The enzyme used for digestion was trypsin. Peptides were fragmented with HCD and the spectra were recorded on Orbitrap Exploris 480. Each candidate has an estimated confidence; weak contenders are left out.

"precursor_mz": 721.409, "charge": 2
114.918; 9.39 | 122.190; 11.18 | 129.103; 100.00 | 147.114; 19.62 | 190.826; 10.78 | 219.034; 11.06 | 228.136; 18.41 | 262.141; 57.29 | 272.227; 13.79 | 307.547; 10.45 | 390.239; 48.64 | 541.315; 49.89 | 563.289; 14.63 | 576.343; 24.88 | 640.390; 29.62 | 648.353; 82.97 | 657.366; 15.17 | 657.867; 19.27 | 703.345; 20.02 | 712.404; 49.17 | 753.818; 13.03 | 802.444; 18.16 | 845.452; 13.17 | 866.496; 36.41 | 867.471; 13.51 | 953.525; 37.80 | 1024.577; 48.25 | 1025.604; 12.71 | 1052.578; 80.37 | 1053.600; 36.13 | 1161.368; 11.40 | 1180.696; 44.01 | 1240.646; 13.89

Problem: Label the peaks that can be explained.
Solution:
m/z 147.114: y1
m/z 262.141: y2
m/z 390.239: y3
m/z 576.343: y5
m/z 802.444: y7
m/z 541.315: b5
m/z 640.390: b6
m/z 866.496: b8
m/z 953.525: b9
m/z 1052.578: b10
m/z 1180.696: b11
m/z 648.353: b12++
m/z 129.103: y1-H2O
m/z 712.404: precursor-H2O++

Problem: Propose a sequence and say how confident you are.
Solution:
* IVRGDVPESVKDK - secure

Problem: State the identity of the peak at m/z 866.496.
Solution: Ion b8 is the peak at m/z 866.496: the first 8 residues (IVRGDVPE), charge 1+.

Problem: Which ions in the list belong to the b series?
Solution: b5, b6, b8, b9, b10, b11 and b12.

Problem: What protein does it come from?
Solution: Chaperone protein ClpB (clpB, A0A8S0WGE1), residues 226 to 238.

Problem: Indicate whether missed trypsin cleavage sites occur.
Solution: 2, C-terminal to R3 and K11.